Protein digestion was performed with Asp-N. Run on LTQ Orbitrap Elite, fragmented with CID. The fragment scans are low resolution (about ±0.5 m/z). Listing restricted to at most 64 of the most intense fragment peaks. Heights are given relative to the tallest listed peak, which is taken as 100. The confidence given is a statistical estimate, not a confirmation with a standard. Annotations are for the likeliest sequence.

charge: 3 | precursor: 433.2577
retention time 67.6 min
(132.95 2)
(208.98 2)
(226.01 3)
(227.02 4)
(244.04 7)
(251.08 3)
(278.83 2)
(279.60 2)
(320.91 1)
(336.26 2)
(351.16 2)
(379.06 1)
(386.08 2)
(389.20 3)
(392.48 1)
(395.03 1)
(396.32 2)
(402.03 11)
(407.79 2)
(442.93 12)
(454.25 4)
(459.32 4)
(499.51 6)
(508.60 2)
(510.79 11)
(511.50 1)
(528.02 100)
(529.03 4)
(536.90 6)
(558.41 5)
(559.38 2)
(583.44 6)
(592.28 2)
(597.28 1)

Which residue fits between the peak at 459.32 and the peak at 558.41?
The gap is 99.09, which matches valine (V), residue mass 99.07.

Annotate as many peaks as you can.
226.01 b2-H2O; 227.02 b2-NH3; 244.04 b2; 336.26 y6++; 402.03 y3; 442.93 y8++; 459.32 y4; 499.51 y9++; 528.02 y10++; 558.41 y5; 559.38 y5 iso1

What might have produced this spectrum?
DQGLNVIVGVRK
Probability: 99%
Could also be: nothing close